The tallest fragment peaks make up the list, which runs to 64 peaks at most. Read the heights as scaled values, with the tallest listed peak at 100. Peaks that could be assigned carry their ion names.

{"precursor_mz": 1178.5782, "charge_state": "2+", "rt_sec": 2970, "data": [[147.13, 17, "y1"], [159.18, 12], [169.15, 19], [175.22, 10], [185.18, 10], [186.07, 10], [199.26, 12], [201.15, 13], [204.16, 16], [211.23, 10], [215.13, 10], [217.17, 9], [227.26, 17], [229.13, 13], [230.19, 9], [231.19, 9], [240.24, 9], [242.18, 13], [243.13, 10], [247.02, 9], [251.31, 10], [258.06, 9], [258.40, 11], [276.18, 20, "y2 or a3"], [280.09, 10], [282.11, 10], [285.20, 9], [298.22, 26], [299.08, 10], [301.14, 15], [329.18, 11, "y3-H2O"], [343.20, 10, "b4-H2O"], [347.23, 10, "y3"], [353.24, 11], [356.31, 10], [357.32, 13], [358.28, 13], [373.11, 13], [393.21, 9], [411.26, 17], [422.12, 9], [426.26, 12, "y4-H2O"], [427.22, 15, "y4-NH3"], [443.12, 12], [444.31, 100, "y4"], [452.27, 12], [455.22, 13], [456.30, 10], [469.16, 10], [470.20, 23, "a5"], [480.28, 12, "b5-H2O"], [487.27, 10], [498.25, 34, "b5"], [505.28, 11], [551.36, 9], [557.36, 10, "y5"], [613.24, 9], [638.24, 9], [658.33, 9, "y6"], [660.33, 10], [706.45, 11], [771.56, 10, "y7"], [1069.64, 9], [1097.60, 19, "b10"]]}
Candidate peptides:
1. TSDGHPFQNILEMDLTLPAEK [0.90]
Calculated mass: 2355.1417 Da
Mass error: +0.1 ppm
Order taken from the database: T1-H5, P6-I10, L11-D14, A19-E20

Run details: The sample originates from Apis mellifera. Conditions of this sample: material: hemocytes; extract: cell-surface tryptic shaving peptides. Digested with trypsin. Instrument used: Orbitrap Exploris 240. Fragmentation used: HCD. The fragment scans are low resolution (about ±0.5 m/z).